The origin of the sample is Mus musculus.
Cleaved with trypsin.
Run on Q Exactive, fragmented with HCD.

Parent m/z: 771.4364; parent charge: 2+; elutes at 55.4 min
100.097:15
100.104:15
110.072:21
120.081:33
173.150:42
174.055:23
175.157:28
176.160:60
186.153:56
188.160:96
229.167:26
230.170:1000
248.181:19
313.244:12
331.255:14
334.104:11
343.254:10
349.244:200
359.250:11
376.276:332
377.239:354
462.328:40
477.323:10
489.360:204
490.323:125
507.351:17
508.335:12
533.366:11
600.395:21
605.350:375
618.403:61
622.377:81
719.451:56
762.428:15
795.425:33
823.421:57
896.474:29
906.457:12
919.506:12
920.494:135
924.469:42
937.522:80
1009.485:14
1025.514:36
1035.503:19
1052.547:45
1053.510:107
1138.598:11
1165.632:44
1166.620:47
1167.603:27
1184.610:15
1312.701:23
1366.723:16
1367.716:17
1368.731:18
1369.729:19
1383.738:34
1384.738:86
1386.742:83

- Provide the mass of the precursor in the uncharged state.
  (m/z − 1.00728) × 2 = 1540.858 Da.

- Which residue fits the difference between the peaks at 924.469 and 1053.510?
  A difference of 129.041 is observed; it matches glutamate (E), residue mass 129.043.

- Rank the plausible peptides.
  [TMT6plex]-FLDW[Dioxidation]TELK[TMT6plex] [90%]

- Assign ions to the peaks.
  376.276,y1
489.360,y2
618.403,y3
719.451,y4
937.522,y5
1052.547,y6
1165.632,y7
377.239,b1
490.323,b2
605.350,b3
823.421,b4
924.469,b5
1053.510,b6
359.250,y1-NH3
600.395,y3-H2O
919.506,y5-H2O
920.494,y5-NH3
906.457,b5-H2O
1035.503,b6-H2O
349.244,a1
462.328,a2
795.425,a4
896.474,a5
1025.514,a6
762.428,prec-H2O 2+
334.104,internal DW[Dioxidation]
120.081,imm(F)
230.170,intact tag

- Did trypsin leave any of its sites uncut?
  Missed sites: 0.

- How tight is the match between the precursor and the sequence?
  Expected m/z 771.4344; deviation +2.6 ppm.

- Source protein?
  Supervillin (Svil, Q8K4L3), residues 1635 to 1642.

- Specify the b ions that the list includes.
  b1, b2, b3, b4, b5 and b6.